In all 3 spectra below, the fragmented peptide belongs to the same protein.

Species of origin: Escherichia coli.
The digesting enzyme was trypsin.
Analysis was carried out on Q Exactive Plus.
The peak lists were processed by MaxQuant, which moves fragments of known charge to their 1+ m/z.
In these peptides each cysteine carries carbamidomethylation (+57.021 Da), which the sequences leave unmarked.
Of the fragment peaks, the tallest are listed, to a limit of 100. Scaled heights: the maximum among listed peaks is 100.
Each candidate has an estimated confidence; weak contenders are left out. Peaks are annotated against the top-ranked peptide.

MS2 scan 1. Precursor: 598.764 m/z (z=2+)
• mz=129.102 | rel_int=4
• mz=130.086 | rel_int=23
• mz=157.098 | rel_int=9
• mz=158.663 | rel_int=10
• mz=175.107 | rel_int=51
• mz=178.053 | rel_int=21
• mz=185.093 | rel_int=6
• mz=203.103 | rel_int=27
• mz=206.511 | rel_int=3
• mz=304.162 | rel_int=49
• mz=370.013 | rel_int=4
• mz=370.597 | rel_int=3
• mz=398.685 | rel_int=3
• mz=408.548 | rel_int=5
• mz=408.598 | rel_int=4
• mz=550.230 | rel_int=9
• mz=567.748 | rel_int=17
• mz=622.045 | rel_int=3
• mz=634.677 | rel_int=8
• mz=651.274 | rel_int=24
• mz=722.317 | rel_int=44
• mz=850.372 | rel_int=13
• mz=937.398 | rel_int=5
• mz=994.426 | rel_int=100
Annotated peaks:
y2	304.162
y4	550.230
y5	651.274
y6	722.317
y7	850.372
y8	937.398
y9	994.426
b2	203.103
b2-H2O	185.093
a2	175.107
Call: TTGSQATMDER
P(correct): 99%

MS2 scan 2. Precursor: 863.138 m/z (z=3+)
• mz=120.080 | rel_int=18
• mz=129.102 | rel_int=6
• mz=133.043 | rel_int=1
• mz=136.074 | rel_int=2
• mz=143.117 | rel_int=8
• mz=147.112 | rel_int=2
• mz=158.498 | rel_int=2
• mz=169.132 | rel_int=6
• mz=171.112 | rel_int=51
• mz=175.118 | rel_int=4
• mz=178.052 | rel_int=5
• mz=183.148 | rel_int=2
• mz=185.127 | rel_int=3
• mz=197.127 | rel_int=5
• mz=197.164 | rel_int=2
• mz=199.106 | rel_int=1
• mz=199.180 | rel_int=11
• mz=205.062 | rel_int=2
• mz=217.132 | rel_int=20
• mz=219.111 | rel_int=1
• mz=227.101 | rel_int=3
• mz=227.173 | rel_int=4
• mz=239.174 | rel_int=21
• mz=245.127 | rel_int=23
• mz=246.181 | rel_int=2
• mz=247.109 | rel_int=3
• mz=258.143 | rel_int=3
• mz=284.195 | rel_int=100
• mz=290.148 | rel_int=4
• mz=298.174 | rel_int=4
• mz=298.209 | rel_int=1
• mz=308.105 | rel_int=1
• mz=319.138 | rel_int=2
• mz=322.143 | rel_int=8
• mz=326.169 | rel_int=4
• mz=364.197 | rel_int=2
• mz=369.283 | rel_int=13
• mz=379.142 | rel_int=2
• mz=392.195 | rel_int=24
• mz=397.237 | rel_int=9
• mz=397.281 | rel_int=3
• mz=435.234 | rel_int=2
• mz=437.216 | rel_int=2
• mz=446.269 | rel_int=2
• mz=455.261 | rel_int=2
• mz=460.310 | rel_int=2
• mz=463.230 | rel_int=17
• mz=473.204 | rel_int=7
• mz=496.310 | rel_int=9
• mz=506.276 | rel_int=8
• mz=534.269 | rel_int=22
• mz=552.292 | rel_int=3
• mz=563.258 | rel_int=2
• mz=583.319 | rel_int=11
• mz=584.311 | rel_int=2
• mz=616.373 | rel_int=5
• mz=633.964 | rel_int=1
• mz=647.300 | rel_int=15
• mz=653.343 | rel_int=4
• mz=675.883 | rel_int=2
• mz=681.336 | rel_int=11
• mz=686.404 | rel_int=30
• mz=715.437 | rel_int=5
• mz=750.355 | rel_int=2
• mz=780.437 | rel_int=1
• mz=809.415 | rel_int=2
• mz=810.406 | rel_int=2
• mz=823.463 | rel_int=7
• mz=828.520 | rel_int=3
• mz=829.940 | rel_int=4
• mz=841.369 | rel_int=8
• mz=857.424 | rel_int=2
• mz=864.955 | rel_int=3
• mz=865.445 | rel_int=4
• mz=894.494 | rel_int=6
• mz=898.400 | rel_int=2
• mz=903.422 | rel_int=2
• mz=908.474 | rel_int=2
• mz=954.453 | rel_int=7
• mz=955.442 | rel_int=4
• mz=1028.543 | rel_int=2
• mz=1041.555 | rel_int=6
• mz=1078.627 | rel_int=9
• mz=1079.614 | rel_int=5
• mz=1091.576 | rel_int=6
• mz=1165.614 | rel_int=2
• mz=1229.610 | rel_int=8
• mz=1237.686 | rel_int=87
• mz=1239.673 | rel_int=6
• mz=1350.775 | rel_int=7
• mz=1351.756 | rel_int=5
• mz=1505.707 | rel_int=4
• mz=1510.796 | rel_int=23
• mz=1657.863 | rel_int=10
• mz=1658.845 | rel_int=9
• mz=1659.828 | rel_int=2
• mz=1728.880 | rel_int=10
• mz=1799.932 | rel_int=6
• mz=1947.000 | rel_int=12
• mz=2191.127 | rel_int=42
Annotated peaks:
y1	147.112
y2	246.181
y4	460.310
y6	686.404
y7	823.463
y8	894.494
y9	1041.555
y11	1237.686
y12	1350.775
y12 2+	675.883
y13	1510.796
y14	1657.863
y15	1728.880
y15 2+	864.955
y16	1799.932
y17	1947.000
y19	2191.127
b2	171.112
b3	284.195
b4	397.281
y1-H2O	129.102
a2	143.117
a4	369.283
PV-CO internal	169.132
AL internal	185.127
PV internal	197.127
PE-CO internal	199.106
LI-CO internal	199.180
PF-CO internal	217.132
FA internal	219.111
PE internal	227.101
LI internal	227.173
PF internal	245.127
FAA internal	290.148
ALI internal	298.209
FC internal	308.105
AFC internal	379.142
PFF internal	392.195
FFAA internal	437.216
PFFA internal	463.230
PFFAA internal	534.269
PVFAH internal	552.292
PFFAAF internal	681.336
immonium F	120.080
immonium C(cam)	133.043
Call: VALIPFFAAFCLPVFAHPETLVK
P(correct): 90%

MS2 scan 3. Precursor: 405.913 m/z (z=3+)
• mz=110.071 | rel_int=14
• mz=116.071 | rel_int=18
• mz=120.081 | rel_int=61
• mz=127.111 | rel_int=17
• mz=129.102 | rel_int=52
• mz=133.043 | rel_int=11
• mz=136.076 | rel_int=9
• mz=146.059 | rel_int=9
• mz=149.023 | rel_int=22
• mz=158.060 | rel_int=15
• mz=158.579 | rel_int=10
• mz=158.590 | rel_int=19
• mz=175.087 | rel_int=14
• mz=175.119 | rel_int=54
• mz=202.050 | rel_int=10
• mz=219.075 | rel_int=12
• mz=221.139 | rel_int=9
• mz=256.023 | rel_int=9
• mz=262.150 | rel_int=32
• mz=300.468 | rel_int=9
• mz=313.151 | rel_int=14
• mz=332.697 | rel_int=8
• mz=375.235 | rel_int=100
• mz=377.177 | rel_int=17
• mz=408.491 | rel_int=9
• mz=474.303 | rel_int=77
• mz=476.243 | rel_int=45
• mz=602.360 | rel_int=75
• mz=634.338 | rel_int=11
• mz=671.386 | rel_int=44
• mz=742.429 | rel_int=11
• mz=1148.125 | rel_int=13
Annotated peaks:
y1	175.119
y2	262.150
y3	375.235
y4	474.303
y6	602.360
b6	671.386
b7	742.429
immonium C(cam)	133.043
Call: KVLLCGAVLSR
P(correct): 99%

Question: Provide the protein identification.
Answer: Beta-lactamase (blaTEM-1, Q4AE67).

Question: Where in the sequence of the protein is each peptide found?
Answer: VALIPFFAAFCLPVFAHPETLVK (8-30), KVLLCGAVLSR (71-81), TTGSQATMDER (261-271).

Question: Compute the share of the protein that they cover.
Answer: 16% coverage, from 45 of 286 residues.